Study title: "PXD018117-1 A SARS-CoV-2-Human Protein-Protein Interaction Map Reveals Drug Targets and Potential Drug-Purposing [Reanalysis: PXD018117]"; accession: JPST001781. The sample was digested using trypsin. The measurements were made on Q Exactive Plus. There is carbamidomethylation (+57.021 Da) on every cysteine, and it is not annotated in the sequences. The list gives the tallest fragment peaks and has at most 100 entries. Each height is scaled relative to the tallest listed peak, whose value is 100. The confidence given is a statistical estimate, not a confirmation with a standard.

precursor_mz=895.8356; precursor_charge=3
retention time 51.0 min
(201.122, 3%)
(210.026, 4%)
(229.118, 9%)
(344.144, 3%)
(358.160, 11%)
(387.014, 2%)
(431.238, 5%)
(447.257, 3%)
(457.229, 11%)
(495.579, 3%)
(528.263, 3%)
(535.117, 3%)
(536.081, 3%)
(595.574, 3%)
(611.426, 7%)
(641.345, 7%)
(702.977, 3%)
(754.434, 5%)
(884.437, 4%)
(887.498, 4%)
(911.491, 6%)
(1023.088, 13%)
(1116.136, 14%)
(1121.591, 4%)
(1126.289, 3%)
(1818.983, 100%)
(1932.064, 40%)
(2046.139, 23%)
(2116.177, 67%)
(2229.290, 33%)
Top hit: LDEVIALLPGAERPTILPLAGDQQR
Estimated confidence: 90%
Elemental formula: C119H201N33O37; Share of listed intensity explained: 77%; Bond coverage: 8 of 24; Residues the ladder does not order: L1-D2, P9-D22, Q23-R25
Peaks accounted for: 201.122 (a2+) | 229.118 (b2+) | 344.144 (internal DEV) | 358.160 (b3+) | 431.238 (y3+) | 457.229 (b4+) | 641.345 (b6+) | 754.434 (b7+) | 1023.088 (y19++) | 1818.983 (y17+) | 1932.064 (y18+) | 2116.177 (y20+) | 2229.290 (y21+)